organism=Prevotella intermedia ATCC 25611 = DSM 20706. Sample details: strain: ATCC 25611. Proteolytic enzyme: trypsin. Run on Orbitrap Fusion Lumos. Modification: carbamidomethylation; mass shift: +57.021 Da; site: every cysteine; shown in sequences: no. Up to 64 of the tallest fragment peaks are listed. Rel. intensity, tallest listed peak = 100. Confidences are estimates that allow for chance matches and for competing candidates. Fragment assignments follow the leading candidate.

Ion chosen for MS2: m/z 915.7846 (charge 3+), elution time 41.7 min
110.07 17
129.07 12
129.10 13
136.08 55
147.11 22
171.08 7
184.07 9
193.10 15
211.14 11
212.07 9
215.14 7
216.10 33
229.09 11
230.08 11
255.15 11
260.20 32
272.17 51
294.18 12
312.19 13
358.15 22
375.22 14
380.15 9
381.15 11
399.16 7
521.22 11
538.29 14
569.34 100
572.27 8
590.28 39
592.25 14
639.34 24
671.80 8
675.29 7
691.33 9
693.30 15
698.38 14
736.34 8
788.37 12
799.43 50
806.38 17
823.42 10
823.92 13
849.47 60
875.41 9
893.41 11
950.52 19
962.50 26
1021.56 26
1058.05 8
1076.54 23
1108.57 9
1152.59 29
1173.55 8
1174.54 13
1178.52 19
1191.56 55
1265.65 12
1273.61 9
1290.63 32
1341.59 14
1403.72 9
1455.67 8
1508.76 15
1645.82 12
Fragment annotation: y7 849.47, Y immonium 136.08, internal PLTYD 590.28, b2 216.10, y2 260.20, y10 1152.59, y9 1021.56, y5 639.34, y1 147.11, y8 950.52, H immonium 110.07, y14 1508.76, y4 538.29, y3 375.22, internal TPL 312.19, y15^2 M+1 823.92, y1-H2O 129.10, b15-H2O^2 788.37, internal TPL-H2O 294.18, y15 1645.82, internal HGGE 381.15, y15^2 823.42, internal TYD 380.15
Proposed sequence: TNNNSTLNLQHGGEIMATPLTYDIK
Conf.: 99%
Cleavages seen: 12 of 24 | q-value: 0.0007 | Neutral mass: 2744.332 Da | Stretches of unproven order: T1-N2, N3-Q10, G12-I15, P19-L20